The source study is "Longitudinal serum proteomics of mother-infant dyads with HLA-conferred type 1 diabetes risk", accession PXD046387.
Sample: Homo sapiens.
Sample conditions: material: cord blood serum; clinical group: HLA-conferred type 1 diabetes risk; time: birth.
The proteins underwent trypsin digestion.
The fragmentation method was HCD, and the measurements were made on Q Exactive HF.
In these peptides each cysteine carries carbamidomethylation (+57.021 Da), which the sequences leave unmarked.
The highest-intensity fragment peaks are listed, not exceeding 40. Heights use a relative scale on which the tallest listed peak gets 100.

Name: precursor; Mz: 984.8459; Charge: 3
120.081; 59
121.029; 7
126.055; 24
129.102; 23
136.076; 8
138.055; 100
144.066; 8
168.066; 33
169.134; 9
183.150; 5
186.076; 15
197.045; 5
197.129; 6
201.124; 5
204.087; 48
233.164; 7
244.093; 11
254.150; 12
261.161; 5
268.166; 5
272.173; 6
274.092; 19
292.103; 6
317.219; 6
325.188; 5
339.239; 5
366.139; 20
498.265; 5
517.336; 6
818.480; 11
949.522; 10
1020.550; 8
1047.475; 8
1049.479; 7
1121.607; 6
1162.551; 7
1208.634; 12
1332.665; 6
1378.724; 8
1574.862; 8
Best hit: DQVNTFDNIFIAPVGISTAMGMISLGLK (high, 90%)
Mods: none
Monoisotopic mass: 2951.5137 Da
Precursor error: +0.8 ppm
Cleavages seen: 10 of 27
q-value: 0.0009
Observed mass: 2951.516 Da
Fragment assignments:
ion	m/z
imm. F	120.081
y1-H2O	129.102
y12	1208.634
int. PVG	254.150
b2	244.093
y8	818.480
y9	949.522
b9	1047.475
y10	1020.550
y16	1574.862
y3	317.219
y5	517.336
y11	1121.607
int. APV	268.166
int. APVG	325.188